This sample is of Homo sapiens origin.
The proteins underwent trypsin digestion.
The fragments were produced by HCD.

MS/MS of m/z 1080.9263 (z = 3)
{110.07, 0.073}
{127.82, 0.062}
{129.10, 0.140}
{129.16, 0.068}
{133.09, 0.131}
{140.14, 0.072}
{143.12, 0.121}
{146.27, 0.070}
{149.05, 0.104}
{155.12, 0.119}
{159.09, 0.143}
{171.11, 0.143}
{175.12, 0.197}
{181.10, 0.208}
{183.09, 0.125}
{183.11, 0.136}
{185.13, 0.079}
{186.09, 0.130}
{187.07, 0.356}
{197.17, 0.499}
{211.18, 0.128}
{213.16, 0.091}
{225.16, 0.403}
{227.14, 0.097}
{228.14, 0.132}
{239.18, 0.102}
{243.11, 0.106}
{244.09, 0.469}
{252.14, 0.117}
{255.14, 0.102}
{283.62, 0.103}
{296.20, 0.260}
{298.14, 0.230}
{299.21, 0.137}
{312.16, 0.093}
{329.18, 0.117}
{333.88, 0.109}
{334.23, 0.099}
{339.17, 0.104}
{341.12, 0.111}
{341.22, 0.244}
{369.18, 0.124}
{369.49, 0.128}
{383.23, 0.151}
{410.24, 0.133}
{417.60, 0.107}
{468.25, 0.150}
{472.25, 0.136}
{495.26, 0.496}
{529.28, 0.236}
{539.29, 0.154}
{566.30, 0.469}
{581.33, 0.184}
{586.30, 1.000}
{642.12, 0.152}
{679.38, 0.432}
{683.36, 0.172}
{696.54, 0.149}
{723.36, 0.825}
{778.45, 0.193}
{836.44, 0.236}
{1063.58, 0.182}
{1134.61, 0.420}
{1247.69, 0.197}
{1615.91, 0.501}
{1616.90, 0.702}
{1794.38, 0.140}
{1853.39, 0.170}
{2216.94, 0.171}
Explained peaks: y6 at 586.30; y7 at 723.36; y16 at 1615.91; b6-H2O at 495.26; b3 at 244.09; b7-H2O at 566.30; b8-H2O at 679.38; y11 at 1134.61; b2 at 187.07; internal-NLL at 341.22; y5 at 529.28; y8 at 836.44; internal-PAE at 298.14; y1 at 175.12; y12 at 1247.69; b9-H2O at 778.45; y10 at 1063.58; internal-LPTA at 383.23; imm(W) at 159.09; internal-GL at 171.11; y4 at 472.25; internal-NL at 228.14; internal-AN at 186.09; internal-GL-CO at 143.12; b4-H2O at 339.17; internal-LV at 213.16; internal-AL at 185.13; imm(H) at 110.07
Ranked matches:
* GEGLGVALVESGWGSLLPTAVIANLLHGGPAER - 90%
Elemental formula: C145H234N40O44; Precursor error: +8.3 ppm; Share of listed intensity explained: 55%; Bonds covered: 12 of 32; Protein: Amyloid-beta A4 precursor protein-binding family A member 3 (APBA3, O96018); Location: 402-434; Taxon: Homo sapiens; Measured neutral mass: 3239.757 Da; Residues the ladder does not order: G1-E2, L4-L17, P18-V21, N24-L25, P30-E32